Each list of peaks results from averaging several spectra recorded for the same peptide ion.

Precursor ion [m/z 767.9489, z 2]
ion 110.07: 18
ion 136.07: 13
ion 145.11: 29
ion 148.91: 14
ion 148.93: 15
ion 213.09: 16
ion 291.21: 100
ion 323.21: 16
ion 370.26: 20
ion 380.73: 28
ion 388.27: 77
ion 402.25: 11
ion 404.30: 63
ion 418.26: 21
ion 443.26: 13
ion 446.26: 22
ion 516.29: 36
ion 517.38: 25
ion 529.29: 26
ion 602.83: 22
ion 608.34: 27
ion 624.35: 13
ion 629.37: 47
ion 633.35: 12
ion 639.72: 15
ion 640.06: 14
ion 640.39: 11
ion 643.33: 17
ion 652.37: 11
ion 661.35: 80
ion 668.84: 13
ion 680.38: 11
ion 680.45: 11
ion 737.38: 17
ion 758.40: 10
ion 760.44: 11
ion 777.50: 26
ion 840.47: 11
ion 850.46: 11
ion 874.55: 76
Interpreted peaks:
mz,ion
291.21,y1
404.30,y2
517.38,y3
680.45,y4
777.50,y5
874.55,y6
446.26,b3
661.35,b5
758.40,b6
529.29,b4-H2O
643.33,b5-H2O
418.26,a3
633.35,a5
136.07,Y immonium
145.11,tag ion
Suggested sequence: (+144.10)-LGMTNPPYILK(+144.10) (prob. 0.99)
Modifications: an iTRAQ 4-plex tag on the N-terminus and an iTRAQ 4-plex tag on K11
Monoisotopic mass: 1533.8833 Da
Backbone bonds with an ion: 7 of 10
Order not fixed by the main ion series: L1-M3, T4-N5

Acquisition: Species sampled: Plasmodium falciparum. Peptides were fragmented with HCD.